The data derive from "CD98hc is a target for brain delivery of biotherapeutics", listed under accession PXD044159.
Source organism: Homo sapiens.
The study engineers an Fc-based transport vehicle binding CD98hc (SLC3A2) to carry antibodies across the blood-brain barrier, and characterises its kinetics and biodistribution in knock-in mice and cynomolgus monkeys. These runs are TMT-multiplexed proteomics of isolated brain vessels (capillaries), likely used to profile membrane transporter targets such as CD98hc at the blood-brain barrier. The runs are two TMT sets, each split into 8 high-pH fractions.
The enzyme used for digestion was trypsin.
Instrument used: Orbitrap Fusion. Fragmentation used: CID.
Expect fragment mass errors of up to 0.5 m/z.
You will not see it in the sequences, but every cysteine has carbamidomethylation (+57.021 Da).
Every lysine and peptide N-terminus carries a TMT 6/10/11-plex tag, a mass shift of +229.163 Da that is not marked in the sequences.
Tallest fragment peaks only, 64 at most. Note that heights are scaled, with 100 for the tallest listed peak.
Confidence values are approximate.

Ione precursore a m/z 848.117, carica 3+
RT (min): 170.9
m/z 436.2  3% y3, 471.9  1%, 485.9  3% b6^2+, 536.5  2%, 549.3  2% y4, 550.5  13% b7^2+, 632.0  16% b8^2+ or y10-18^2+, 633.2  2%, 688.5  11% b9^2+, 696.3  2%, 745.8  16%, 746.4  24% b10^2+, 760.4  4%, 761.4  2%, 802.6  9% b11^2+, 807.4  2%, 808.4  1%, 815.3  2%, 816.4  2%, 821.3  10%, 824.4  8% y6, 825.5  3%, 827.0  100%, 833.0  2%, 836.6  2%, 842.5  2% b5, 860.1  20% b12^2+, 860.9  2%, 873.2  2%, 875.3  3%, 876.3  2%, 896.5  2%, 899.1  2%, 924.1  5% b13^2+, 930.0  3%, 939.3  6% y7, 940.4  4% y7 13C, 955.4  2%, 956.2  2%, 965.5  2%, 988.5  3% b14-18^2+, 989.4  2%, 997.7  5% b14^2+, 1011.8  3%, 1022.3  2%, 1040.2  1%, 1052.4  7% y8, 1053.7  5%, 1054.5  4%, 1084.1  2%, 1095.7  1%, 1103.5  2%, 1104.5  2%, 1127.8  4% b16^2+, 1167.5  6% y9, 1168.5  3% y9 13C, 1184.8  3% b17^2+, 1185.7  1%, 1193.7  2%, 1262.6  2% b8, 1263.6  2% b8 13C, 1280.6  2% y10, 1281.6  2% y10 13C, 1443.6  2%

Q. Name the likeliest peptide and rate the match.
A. {"RPVLFQEYLDIDQM[+15.9949]IFNR": "99%"}